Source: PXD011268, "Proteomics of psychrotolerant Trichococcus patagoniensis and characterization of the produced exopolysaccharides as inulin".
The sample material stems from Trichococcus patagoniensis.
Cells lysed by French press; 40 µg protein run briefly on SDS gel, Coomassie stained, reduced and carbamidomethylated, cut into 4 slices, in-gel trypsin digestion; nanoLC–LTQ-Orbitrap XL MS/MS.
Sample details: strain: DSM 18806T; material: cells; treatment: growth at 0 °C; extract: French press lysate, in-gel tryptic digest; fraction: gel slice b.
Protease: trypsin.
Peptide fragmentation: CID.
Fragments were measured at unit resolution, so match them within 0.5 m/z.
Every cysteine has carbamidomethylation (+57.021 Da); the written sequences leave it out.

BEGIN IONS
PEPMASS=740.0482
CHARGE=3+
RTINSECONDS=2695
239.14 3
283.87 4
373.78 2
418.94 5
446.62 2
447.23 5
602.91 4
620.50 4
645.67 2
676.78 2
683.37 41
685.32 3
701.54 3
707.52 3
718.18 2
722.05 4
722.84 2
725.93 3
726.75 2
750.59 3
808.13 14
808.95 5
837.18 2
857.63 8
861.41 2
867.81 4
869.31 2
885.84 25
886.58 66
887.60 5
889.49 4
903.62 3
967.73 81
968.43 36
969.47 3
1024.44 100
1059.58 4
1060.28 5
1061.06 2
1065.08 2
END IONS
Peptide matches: {"VALYGVDFLM(ox)QDKLNEFAK via the M+1 peak": 0.45, "VALYGVDFLM(ox)QDKLN(deam)EFAK": 0.20, "VALYGVDFLM(ox)Q(deam)DKLNEFAK": 0.15}
Observed mass: 2217.123 Da (M+1 peak)
Assignments, taking the likeliest candidate:
b(3): 283.87
b(6): 602.91
y(17)+++: 683.37
b(7): 718.18
y(13)++: 808.13
y(15)++: 885.84
y(16)++: 967.73
y(17)++: 1024.44
y(18)++: 1059.58